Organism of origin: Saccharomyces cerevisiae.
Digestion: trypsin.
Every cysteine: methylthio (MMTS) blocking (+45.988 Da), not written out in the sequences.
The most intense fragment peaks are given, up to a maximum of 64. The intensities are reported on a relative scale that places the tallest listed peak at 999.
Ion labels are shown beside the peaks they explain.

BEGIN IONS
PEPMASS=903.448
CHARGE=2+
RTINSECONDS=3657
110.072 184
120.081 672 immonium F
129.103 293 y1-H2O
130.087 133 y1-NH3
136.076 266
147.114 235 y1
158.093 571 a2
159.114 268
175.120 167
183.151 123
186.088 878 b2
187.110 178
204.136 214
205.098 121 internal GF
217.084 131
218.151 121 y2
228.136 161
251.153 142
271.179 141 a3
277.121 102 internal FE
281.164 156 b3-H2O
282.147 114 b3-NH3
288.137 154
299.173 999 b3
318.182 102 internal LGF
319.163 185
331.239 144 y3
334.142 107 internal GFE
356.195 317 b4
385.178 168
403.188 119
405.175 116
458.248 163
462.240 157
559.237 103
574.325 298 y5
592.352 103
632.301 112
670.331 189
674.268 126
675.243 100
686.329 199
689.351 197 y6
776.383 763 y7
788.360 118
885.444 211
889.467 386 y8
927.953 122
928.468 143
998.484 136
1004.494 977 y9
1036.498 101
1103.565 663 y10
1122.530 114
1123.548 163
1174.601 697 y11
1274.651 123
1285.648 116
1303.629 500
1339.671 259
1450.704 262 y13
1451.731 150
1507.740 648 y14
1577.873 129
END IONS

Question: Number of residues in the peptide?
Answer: 17 residues long.

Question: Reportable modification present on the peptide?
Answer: No modification to report.

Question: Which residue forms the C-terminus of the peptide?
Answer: Lysine, K.

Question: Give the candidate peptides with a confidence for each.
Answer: NALGFEAVDISDNELAK
Match probability: 0.99

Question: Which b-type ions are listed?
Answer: b2, b3 and b4.

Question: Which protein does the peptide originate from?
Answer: Threonine dehydratase, mitochondrial (ILV1, P00927), residues 462 to 478.